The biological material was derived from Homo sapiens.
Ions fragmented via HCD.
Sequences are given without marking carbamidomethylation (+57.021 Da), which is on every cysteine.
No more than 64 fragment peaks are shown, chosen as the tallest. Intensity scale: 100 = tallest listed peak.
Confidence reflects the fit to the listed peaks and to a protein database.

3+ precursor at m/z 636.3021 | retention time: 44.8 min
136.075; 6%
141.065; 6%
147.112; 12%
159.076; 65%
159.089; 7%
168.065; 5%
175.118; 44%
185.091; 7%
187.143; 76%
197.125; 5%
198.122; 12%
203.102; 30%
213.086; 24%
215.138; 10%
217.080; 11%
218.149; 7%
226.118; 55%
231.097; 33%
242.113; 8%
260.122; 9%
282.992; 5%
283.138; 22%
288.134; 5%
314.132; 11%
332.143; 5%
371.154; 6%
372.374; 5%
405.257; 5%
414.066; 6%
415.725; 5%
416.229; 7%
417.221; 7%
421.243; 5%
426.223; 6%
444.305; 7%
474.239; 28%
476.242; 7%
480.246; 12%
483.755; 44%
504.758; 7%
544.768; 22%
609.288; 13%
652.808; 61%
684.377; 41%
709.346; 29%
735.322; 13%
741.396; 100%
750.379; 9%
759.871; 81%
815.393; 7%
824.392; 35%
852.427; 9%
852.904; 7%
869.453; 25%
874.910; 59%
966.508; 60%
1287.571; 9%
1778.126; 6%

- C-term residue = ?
  R (arginine).

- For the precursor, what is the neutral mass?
  From (m/z − 1.00728) × 3 we get 1905.884 Da.

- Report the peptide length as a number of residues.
  Residue count: 16.

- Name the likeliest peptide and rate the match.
  SATETLSEEEQEELRR - very strong, 99%

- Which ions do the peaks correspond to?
  175.118  y1
444.305  y3
415.725  y6++
480.246  y7++
544.768  y8++
609.288  y9++
652.808  y10++
709.346  y11++
759.871  y12++
824.392  y13++
874.910  y14++
159.076  b2
260.122  b3
684.377  y5-H2O
1287.571  y10-NH3
815.393  y13-H2O++
141.065  b2-H2O
242.113  b3-H2O
371.154  b4-H2O
187.143  int(TL-CO)
203.102  int(TE-CO)
213.086  int(TE-H2O)
215.138  int(TL)
217.080  int(SE)
231.097  int(TE)
314.132  int(TET-H2O)
332.143  int(TET)

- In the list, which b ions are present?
  b2 and b3.

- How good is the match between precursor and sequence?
  By calculation the m/z is 636.3045, which means an error of -3.7 ppm.

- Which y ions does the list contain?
  y1, y3, y6, y7, y8, y9, y10, y11, y12, y13 and y14.